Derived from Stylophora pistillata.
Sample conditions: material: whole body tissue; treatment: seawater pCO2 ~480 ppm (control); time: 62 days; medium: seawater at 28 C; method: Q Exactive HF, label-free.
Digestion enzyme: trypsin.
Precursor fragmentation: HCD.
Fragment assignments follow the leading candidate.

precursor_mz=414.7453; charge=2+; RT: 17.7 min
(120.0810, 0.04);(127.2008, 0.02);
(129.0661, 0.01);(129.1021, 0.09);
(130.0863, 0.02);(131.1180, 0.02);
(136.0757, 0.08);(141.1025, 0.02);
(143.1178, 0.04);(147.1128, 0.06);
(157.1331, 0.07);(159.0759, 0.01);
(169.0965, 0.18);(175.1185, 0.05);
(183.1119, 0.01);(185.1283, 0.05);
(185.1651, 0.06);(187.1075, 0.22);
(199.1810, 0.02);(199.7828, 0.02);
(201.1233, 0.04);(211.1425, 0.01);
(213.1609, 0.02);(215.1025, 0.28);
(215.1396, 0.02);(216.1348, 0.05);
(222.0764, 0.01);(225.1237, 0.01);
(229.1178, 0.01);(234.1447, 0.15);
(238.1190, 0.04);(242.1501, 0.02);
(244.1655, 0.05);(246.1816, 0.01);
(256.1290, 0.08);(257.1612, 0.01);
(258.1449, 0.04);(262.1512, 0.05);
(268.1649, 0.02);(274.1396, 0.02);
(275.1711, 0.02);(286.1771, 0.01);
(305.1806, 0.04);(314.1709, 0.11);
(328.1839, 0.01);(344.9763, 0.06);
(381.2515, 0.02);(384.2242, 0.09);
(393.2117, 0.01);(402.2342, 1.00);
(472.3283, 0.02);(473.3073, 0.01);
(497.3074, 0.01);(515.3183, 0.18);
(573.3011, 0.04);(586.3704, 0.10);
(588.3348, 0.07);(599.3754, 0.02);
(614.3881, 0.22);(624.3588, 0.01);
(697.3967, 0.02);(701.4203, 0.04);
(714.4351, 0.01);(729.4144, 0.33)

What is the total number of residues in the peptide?
Length: 8 residues.

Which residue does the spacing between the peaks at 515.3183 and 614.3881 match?
For a gap of 99.0698, the match is valine (V), with residue mass 99.0684.

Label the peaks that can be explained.
y1 +K = 147.1128 | y2 +S = 234.1447 | y3 +A = 305.1806 | y4 +P = 402.2342 | y5 +I = 515.3183 | y6 +V = 614.3881 | y7 +D = 729.4144 | b2 +VD = 215.1025 | b3 +V = 314.1709 | y1-H2O = 129.1021 | y1-NH3 = 130.0863 | y2-H2O = 216.1348 | y4-H2O = 384.2242 | y5-H2O = 497.3074 | a2 = 187.1075 | a3 = 286.1771 | internal PA-CO = 141.1025 | internal AS = 159.0759 | internal PA = 169.0965 | internal VI-CO = 185.1651 | internal IP = 211.1425 | internal VI = 213.1609 | internal PAS-H2O = 238.1190 | internal PAS = 256.1290 | internal DVI = 328.1839 | internal VIPA = 381.2515

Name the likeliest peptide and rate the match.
{"VDVIPASK": "confident"}